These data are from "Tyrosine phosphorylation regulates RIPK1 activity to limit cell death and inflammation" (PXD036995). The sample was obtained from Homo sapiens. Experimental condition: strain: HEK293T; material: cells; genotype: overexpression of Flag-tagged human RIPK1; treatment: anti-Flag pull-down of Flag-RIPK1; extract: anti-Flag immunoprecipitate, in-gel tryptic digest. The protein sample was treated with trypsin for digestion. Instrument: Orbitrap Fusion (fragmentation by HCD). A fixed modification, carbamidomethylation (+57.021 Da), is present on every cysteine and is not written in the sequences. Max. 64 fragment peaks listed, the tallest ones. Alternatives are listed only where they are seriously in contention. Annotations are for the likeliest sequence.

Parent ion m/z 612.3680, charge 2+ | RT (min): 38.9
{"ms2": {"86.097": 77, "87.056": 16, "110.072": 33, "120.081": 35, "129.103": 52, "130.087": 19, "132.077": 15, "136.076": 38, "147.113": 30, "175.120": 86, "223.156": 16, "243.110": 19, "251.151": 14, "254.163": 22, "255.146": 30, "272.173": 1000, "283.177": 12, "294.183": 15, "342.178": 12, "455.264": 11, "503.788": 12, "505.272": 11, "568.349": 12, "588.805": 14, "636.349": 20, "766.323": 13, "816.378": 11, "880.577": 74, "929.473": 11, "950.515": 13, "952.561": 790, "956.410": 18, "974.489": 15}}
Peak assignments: 175.120 -> y1 +R, 272.173 -> y2 +P, 342.178 -> b5, 455.264 -> b6 +I, 568.349 -> b7 +L, 952.561 -> b10 +IRD, 254.163 -> y2-18, 255.146 -> y2-17, 86.097 -> imm. L/I
Top candidate: AGAAAILIRDPR (fairly high, 90%)
PTMs: none | Elemental formula: C53H94N18O15 | Calculated mass: 1222.7146 Da | Mass error: +5.6 ppm | Explained intensity: 79% | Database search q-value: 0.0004 | Source protein: Iron-sulfur cluster assembly factor IBA57, mitochondrial (IBA57, Q5T440) | Position in protein: 179-190 | Species: Homo sapiens | Order not fixed by the main ion series: A1-A5, I8-D10